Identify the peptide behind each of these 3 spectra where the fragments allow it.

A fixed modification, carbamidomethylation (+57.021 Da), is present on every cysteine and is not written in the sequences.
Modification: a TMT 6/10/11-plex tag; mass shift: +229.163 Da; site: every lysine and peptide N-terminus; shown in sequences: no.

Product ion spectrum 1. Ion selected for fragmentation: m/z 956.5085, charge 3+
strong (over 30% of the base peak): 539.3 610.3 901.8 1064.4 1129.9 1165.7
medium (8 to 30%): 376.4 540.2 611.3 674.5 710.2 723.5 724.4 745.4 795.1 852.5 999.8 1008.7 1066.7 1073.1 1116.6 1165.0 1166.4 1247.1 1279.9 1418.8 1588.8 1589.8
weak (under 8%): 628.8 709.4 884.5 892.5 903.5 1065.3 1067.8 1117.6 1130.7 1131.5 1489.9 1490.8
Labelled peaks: 376.4 is y1 +K; 539.3 is y2 +Y; 610.3 is y3 +A; 723.5 is y4 +L; 852.5 is y5 +E; 1066.7 is y7 +IT; 1165.7 is y8 +V; 1279.9 is y9 +N; 1116.6 is b8; 674.5 is b10(2+) +CA; 1418.8 is b11 +A; 710.2 is b11(2+); 1489.9 is b12 +A; 745.4 is b12(2+); 1588.8 is b13 +V; 795.1 is b13(2+); 901.8 is b15(2+) +NV; 1008.7 is b17(2+) +IT; 1073.1 is b18(2+) +E; 1129.9 is b19(2+) +L; 1165.0 is b20(2+) +A; 1247.1 is b21(2+) +Y; 884.5 is b6-H2O; 892.5 is b15-H2O(2+); 999.8 is b17-H2O(2+); 1064.4 is b18-H2O(2+); 540.2 is y2 M+1; 611.3 is y3 M+1; 724.4 is y4 M+1; 1117.6 is b8 M+1; 1490.8 is b12 M+1; 1589.8 is b13 M+1
Candidate: LEDESVDVCAAAVNVITELAYK (confidence 0.99)
Chemical formula: C120[13C]8H209N27[15N]2O42S
Precursor error: -0.1 ppm
Explained intensity: 92%
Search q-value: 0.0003

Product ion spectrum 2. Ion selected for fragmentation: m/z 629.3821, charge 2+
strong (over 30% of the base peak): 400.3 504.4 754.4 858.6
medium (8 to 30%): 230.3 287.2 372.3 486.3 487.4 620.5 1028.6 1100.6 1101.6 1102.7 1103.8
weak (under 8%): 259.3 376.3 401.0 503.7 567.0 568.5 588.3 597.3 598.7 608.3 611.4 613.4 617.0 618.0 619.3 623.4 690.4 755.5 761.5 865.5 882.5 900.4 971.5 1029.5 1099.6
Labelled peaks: 376.3 is y1 +K; 504.4 is y2 +Q; 690.4 is y4 +DA; 858.6 is y6 +AP; 400.3 is b2 +AV; 568.5 is b4 +AP; 754.4 is b6 +DA; 882.5 is b7 +Q; 486.3 is y2-H2O; 487.4 is y2-NH3; 865.5 is b7-NH3; 372.3 is a2; 620.5 is precursor-H2O(2+); 755.5 is b6 M+1
Candidate: AVAPDAQK (confidence 0.45); alternatively LQPADQK (confidence 0.35); alternatively AVAPADQK (confidence 0.05)

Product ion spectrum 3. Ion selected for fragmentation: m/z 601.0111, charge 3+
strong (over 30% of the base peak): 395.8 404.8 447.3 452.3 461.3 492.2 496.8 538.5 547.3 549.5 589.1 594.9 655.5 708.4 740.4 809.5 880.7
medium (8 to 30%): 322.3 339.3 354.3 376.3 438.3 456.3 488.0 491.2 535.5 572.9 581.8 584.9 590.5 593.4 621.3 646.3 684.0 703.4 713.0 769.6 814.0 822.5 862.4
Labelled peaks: 322.3 is y2 +FR; 492.2 is y4 +GI; 621.3 is y5 +E; 708.4 is y6 +S; 809.5 is y7 +T; 880.7 is y8 +A; 593.4 is b3 +HLL; 354.3 is b4(2+) +N; 461.3 is b6(2+) +TL; 496.8 is b7(2+) +A; 547.3 is b8(2+) +T; 655.5 is b10(2+) +SE; 684.0 is b11(2+) +G; 740.4 is b12(2+) +I; 814.0 is b13(2+) +F; 488.0 is b7-H2O(2+); 581.8 is b9-H2O(2+); 339.3 is a1; 452.3 is a2
Candidate: HLLNTLATSEGIFR (confidence 0.99)
Chemical formula: C78[13C]4H134N21[15N]O23
Precursor error: +1.0 ppm
Explained intensity: 56%
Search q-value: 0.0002

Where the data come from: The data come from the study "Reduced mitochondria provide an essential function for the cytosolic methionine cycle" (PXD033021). The biological material was derived from Paratrimastix pyriformis. Experimental condition: material: cells; tmt channels: differential centrifugation subcellular fractions (LOPIT). The proteins were cleaved with trypsin. Spectra were acquired by CID fragmentation; the instrument was Orbitrap Fusion. Fragment masses are of low resolution, good to about 0.5 m/z.